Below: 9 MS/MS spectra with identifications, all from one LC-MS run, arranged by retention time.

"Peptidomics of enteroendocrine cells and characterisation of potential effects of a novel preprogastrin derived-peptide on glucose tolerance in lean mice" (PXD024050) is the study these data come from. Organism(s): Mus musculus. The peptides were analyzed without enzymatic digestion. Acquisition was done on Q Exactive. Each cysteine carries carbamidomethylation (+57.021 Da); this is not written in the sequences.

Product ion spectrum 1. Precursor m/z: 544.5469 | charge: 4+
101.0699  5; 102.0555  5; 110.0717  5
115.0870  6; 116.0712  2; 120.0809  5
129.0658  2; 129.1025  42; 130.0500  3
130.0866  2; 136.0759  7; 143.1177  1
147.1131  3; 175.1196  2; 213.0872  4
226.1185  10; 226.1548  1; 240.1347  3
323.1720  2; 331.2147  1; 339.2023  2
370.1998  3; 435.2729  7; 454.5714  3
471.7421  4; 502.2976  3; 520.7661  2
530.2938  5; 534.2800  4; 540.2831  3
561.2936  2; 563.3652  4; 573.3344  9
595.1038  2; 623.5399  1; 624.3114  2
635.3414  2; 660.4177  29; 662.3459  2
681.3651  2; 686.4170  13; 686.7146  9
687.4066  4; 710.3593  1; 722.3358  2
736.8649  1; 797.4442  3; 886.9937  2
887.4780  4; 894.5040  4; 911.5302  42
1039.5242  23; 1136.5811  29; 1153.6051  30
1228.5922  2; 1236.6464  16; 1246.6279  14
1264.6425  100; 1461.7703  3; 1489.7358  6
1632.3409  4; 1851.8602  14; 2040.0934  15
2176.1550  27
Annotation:
b11	1264.6425
y9	911.5302
y1-H2O	129.1025
b10	1136.5811
b9	1039.5242
a11	1236.6464
b11-H2O	1246.6279
y7	686.4170
internal PQ	226.1185
y6	573.3344
b13	1489.7358
a1	102.0555
immonium Q	101.0699
b8²⁺	471.7421
y9-NH3	894.5040
y1	147.1131
y5	502.2976
b12³⁺	454.5714
y8-NH3	797.4442
prec-NH3⁴⁺	540.2831
b1	130.0500
y1-NH3	130.0866
internal PQL	339.2023
b11-NH3²⁺	624.3114
internal PPQ	323.1720
internal GA	129.0658
b13-NH3²⁺	736.8649
Possible identities: {"[Acetyl]-SGGRRKEEPPQPQLANGALK": "high"}
Elemental formula: C92H155N31O30
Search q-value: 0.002
Protein match: GEL complex subunit OPTI (Rab5if, Q9CQT9)
Observed mass: 2174.158 Da
Stretches of unproven order: G2-E8, N16-L19

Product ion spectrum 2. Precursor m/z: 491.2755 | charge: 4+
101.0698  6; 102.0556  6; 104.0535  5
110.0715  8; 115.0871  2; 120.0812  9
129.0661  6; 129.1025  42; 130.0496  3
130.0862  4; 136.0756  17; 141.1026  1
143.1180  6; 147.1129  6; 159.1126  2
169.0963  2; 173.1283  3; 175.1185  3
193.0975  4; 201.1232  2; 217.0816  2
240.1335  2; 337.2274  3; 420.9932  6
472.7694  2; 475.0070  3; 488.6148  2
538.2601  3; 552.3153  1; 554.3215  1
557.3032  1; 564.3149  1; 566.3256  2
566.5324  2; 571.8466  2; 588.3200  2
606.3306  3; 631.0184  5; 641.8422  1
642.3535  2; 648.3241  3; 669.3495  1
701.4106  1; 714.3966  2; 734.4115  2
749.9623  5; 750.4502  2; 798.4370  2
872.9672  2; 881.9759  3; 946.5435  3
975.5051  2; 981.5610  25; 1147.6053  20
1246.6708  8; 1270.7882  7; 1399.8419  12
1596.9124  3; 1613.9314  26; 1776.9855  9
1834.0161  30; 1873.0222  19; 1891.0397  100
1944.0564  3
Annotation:
y17	1891.0397
y1-H2O	129.1025
y16	1834.0161
y14	1613.9314
y17-H2O	1873.0222
immonium Y	136.0756
y12	1399.8419
y15	1776.9855
y11	1270.7882
immonium E	102.0556
b2	129.0661
y1	147.1129
a2	101.0698
y17³⁺	631.0184
y13²⁺	749.9623
y1-NH3	130.0862
y14-NH3	1596.9124
y10²⁺	571.8466
y3²⁺	159.1126
Possible identities: {"AGGYDVEKNNSRIKLGLK": "high"}
Elemental formula: C85H144N26O27
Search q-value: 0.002
Observed mass: 1961.073 Da
Stretches of unproven order: N9-L15, G16-L17

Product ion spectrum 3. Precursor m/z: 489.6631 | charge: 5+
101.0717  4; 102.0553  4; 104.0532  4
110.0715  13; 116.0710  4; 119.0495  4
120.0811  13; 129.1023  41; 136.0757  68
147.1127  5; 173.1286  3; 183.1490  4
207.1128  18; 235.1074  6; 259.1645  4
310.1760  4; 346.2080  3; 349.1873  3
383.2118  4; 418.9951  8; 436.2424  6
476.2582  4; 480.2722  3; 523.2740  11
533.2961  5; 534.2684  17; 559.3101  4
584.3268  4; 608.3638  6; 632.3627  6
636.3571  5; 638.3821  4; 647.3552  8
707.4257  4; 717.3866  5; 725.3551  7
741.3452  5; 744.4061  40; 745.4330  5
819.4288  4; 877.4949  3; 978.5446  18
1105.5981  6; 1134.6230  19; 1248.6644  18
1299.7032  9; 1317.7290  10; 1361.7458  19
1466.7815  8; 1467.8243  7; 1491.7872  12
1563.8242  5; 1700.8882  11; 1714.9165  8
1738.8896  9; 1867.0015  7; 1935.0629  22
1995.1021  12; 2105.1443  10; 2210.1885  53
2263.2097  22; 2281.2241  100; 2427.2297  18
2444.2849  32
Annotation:
y19	2281.2241
immonium Y	136.0757
y18	2210.1885
y6	744.4061
prec	2444.2849
y19-H2O	2263.2097
y9	1134.6230
y11	1361.7458
y10	1248.6644
a2	207.1128
y4	534.2684
immonium H	110.0715
immonium F	120.0811
y16	1995.1021
b14	1700.8882
y17-H2O	2105.1443
y14	1738.8896
y5	647.3552
y15	1867.0015
y18²⁺	1105.5981
b2	235.1074
b13	1563.8242
immonium Q	101.0717
immonium M	104.0532
y13²⁺	819.4288
immonium E	102.0553
Possible identities: {"YASQKKTFEINPRHPLIRDM": "high"}
Elemental formula: C109H174N32O30S
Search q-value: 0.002
Protein match: Endoplasmin (Hsp90b1, P08113)
Observed mass: 2443.279 Da
Stretches of unproven order: S3-Q4, F8-E9, P12-R13, I17-M20

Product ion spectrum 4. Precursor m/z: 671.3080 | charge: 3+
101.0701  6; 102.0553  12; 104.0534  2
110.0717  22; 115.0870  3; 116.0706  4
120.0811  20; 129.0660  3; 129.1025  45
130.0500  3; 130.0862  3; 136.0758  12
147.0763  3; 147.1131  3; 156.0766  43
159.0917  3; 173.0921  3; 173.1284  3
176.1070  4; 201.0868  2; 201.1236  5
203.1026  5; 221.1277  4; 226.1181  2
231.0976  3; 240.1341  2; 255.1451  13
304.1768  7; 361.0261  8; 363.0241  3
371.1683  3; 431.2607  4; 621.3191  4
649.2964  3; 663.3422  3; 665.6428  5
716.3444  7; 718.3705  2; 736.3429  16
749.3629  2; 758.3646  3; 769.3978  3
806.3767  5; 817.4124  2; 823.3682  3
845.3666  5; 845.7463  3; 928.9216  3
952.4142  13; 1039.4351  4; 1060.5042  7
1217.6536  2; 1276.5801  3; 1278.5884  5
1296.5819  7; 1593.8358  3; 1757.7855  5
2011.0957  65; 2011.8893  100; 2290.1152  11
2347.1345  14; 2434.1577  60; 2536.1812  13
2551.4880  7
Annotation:
y1	156.0766
immonium H	110.0717
immonium F	120.0811
b6	736.3429
b8	952.4142
y2	255.1451
immonium E	102.0553
immonium Y	136.0758
y9	1060.5042
y6	716.3444
b11	1296.5819
b2	304.1768
y7	845.3666
b15	1757.7855
b11-H2O	1278.5884
prec-NH3³⁺	665.6428
b9	1039.4351
b5	621.3191
b16²⁺	928.9216
b7	823.3682
y11	1276.5801
Possible identities: {"RFPGYDSESKEFNAEVH": "high"}
Elemental formula: C89H126N24O30
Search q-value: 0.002
Protein match: Large ribosomal subunit protein uL18 (Rpl5, P47962)
Observed mass: 2010.902 Da
Stretches of unproven order: R1-F2, P3-Y5, F12-E15

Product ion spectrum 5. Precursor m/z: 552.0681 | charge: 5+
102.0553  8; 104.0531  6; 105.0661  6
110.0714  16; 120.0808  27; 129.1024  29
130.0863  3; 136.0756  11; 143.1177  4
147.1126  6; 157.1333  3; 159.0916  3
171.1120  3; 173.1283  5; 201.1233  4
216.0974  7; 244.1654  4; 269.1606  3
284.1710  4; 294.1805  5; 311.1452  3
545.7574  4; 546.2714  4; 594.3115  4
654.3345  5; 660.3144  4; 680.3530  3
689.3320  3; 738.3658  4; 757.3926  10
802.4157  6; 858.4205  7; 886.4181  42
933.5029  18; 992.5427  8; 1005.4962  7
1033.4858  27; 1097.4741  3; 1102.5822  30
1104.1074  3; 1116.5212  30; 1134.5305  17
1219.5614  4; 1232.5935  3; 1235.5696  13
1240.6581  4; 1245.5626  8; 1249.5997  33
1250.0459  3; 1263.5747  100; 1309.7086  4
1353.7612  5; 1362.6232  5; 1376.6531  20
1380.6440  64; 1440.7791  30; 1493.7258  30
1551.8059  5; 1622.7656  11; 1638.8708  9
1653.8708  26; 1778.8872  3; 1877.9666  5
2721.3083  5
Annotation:
b10	1263.5747
y10	1380.6440
b7	886.4181
y9	1249.5997
y11	1493.7258
b9-H2O	1116.5212
y1-H2O	129.1024
b8	1033.4858
immonium F	120.0808
b11	1376.6531
b9	1134.5305
immonium H	110.0714
immonium Y	136.0756
y12	1622.7656
immonium E	102.0553
b10-H2O	1245.5626
a8	1005.4962
a7	858.4205
immonium M	104.0531
y1	147.1126
y10-H2O	1362.6232
y2	284.1710
y11-H2O²⁺	738.3658
y1-NH3	130.0863
Possible identities: {"RRMSPEEFTEIMNQREQFYHK": "fairly high"}
Elemental formula: C119H182N36O36S2
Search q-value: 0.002
Protein match: Hydroxymethylglutaryl-CoA synthase, mitochondrial (Hmgcs2, P54869)
Observed mass: 2755.304 Da
Stretches of unproven order: R1-E7, N13-Y19

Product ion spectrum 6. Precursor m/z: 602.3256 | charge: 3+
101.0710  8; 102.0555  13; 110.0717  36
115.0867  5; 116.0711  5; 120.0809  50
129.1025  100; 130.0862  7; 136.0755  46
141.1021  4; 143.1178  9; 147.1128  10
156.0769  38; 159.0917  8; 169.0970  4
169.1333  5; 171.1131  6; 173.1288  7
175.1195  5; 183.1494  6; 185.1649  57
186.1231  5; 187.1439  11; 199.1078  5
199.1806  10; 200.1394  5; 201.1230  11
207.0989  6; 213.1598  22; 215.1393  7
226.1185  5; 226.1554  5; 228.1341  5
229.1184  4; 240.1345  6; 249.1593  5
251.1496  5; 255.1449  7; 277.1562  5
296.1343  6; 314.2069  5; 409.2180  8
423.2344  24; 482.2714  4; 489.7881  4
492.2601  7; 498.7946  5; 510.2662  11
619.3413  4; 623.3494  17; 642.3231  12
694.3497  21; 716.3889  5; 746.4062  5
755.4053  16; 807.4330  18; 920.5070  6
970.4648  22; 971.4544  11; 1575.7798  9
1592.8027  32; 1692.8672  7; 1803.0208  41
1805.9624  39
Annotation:
a2	185.1649
immonium F	120.0809
y1	156.0769
immonium H	110.0717
y15	1592.8027
y4	423.2344
y9	970.4648
b2	213.1598
internal LASH	409.2180
y2	255.1449
internal ASH	296.1343
b3	314.2069
Possible identities: {"LVTLASHLPSDFTPAVH": "fairly high"}
Elemental formula: C83H129N21O24
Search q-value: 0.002
Protein match: Hemoglobin subunit alpha (HBA, P01966)
Observed mass: 1803.955 Da
Stretches of unproven order: L1-V2, L4-L8, P9-T13, P14-A15

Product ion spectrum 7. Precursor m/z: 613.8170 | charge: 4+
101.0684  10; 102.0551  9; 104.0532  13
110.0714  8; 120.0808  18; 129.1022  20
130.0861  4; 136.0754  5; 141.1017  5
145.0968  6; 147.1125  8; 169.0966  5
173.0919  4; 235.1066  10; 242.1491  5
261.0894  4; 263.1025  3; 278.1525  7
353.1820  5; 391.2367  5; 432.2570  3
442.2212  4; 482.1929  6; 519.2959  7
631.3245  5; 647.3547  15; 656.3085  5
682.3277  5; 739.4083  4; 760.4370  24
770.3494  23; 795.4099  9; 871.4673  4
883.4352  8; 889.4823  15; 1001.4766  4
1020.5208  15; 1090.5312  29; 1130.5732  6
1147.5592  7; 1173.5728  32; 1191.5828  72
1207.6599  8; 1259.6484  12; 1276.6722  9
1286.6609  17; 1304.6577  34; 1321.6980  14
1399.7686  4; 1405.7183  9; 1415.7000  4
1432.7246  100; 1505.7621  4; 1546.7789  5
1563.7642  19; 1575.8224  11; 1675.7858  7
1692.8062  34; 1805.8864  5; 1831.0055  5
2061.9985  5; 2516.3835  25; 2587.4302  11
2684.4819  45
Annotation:
b14	1432.7246
b12	1191.5828
b13	1304.6577
b16	1692.8062
b12-H2O	1173.5728
b11	1090.5312
y6	760.4370
y1-H2O	129.1022
b15	1563.7642
b13-H2O	1286.6609
y5	647.3547
y7	889.4823
y8	1020.5208
immonium M	104.0532
immonium E	102.0551
a13	1276.6722
y13²⁺	795.4099
y1	147.1125
immonium H	110.0714
y4	519.2959
y2	278.1525
b16-NH3	1675.7858
y9-H2O	1130.5732
a2	145.0968
b5	482.1929
b17	1805.8864
b19	2061.9985
y10²⁺	631.3245
internal LQ	242.1491
y3	391.2367
b14-NH3	1415.7000
y1-NH3	130.0861
b2	173.0919
internal ME	261.0894
y7-H2O	871.4673
Possible identities: {"TAGDHPGRAVQTLQMELQQIMK": "high"}
Elemental formula: C103H174N32O33S2
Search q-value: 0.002
Protein match: Glutamine--fructose-6-phosphate aminotransferase [isomerizing] 1 (Gfpt1, P47856)
Observed mass: 2451.239 Da
Stretches of unproven order: T1-A2, G3-H5, P6-A9, V10-Q11

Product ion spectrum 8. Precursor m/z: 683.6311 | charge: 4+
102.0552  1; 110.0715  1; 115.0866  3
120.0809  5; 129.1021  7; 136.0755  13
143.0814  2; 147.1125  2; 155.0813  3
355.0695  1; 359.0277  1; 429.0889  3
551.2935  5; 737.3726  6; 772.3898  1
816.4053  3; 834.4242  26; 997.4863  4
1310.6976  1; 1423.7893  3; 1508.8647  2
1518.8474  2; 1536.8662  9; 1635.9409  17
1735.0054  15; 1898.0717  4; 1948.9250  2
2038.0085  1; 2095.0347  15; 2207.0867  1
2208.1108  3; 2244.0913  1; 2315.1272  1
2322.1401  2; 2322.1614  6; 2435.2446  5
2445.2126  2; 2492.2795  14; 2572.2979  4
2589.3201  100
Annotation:
y6	834.4242
b16	1635.9409
b17	1735.0054
immonium Y	136.0755
b15	1536.8662
y5	737.3726
y4	551.2935
immonium F	120.0809
b18	1898.0717
y7	997.4863
b14	1423.7893
immonium E	102.0552
b13	1310.6976
Possible identities: {"VKVDEVGGEALGRLLVVYPWTQRF": "fairly high"}
Elemental formula: C127H199N33O34
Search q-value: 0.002
Observed mass: 2730.495 Da
Stretches of unproven order: V1-R13, T21-F24

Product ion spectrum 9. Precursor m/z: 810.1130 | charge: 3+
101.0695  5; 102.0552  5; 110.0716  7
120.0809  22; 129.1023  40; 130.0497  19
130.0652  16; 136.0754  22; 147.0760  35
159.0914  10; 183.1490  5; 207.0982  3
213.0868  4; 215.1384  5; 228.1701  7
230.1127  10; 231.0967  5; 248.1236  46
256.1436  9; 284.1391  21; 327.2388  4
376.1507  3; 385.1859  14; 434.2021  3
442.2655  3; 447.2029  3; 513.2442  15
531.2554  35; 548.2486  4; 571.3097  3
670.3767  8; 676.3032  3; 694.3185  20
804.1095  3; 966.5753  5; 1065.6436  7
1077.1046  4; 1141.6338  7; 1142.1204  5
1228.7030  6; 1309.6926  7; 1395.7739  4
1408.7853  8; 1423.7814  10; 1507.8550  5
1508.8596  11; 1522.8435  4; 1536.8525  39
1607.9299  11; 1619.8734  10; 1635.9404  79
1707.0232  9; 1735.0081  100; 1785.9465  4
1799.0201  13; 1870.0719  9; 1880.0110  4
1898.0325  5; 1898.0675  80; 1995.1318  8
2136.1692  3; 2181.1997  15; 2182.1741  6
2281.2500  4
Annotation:
b17	1735.0081
b18	1898.0675
b16	1635.9404
y2	248.1236
y1	147.0760
y4	531.2554
immonium Y	136.0754
internal PW	284.1391
y5	694.3185
y1-NH3	130.0497
y4-H2O	513.2442
b20	2181.1997
internal PWT	385.1859
b14	1423.7814
y2-H2O	230.1127
immonium W	159.0914
a18	1870.0719
internal PW-CO	256.1436
a17	1707.0232
b6	670.3767
b19	1995.1318
b21²⁺	1141.6338
b2	228.1701
y2-NH3	231.0967
immonium Q	101.0695
immonium E	102.0552
internal YPWT	548.2486
b3	327.2388
internal YPW	447.2029
y3	434.2021
prec-H2O³⁺	804.1095
b5	571.3097
b4	442.2655
y5-H2O	676.3032
Possible identities: {"VKVDEVGGEALGRLLVVYPWTQ": "high"}
Elemental formula: C112H178N28O32
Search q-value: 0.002
Observed mass: 2427.317 Da
Stretches of unproven order: V1-K2, G7-L14, L15-V16